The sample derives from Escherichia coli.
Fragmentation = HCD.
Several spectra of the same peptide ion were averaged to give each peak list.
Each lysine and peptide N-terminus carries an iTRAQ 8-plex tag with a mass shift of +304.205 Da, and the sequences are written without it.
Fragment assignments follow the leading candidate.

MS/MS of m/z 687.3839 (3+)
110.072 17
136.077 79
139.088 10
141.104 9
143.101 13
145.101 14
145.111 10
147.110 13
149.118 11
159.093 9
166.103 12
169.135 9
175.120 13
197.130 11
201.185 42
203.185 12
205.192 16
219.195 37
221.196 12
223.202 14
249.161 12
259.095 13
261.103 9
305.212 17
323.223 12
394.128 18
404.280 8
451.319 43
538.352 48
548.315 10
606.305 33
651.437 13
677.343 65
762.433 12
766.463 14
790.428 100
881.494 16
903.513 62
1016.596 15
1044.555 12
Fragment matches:
* 451.319 = y1
* 538.352 = y2
* 651.437 = y3
* 766.463 = y4
* 881.494 = y5
* 1044.555 = y6
* 606.305 = b3
* 677.343 = b4
* 790.428 = b5
* 903.513 = b6
* 1016.596 = b7
* 762.433 = a5
* 394.128 = int YDD
* 136.077 = imm. Y
* 305.212 = whole tag
Best hit: GEDALIIYDDLSK
Match confidence: 99%
Other possibilities: none in contention
Modified residues: only the fixed ones | Calculated mass: 2059.1299 Da | Source protein: ATP synthase subunit alpha (atpA, P0ABB0) | Position in protein: 253-265 | Species: Escherichia coli | Residues whose order the peaks leave open: G1-D3